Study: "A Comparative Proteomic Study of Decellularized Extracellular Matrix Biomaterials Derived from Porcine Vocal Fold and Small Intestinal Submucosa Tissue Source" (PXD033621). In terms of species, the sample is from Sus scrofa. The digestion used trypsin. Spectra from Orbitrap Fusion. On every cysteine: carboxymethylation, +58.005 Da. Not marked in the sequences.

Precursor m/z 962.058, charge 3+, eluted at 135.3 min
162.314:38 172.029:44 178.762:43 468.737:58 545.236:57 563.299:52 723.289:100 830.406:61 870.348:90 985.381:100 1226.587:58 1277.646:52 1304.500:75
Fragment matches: {"723.289": "y7", "870.348": "y8 +F", "985.381": "y9 +D", "1304.500": "y12 +DGF", "545.236": "internal YAYF"}
Peptide: MTYAYFLGGDAGDAFDGFDFGDDSSDK (low)